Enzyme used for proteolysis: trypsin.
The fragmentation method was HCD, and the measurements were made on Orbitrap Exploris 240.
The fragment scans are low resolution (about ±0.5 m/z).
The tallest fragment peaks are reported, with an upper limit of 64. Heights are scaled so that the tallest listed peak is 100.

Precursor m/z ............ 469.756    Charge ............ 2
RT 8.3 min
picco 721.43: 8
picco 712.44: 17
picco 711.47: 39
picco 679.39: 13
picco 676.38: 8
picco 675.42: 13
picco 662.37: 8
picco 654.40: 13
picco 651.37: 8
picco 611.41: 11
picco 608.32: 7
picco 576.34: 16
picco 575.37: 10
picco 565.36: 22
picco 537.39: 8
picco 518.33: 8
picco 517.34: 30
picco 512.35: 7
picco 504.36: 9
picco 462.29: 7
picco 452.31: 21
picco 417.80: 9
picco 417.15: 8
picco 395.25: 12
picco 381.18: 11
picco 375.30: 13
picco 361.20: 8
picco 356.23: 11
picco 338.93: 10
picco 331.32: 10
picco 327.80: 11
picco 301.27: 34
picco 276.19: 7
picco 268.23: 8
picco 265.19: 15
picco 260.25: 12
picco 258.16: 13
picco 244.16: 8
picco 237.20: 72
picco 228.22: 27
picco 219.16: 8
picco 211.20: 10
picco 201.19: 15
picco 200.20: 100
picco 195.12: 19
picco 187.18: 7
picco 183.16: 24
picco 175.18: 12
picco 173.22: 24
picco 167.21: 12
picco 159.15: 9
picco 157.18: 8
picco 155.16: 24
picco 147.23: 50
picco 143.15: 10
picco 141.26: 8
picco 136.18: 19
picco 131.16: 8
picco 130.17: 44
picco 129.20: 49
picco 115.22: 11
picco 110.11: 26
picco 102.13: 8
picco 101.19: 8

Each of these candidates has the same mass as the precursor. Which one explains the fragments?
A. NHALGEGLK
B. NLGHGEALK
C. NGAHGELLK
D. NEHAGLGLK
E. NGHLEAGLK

The answer is B. For the b and y ions, the match counts are 3 for A, 12 for B, 4 for C, 6 for D and 7 for E.

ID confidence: high
Peaks accounted for: y1 147.23, y2 260.25, y3 331.32, y5 517.34, y6 654.40, y6²⁺ 327.80, y7 711.47, y7²⁺ 356.23, b2 228.22, b6 608.32, b7 679.39, y1-H2O 129.20, b2-NH3 211.20, b3-NH3 268.23, b5-NH3 462.29, b7-NH3 662.37, a2 200.20, imm(H) 110.11, y5 iso1 518.33, y7 iso1 712.44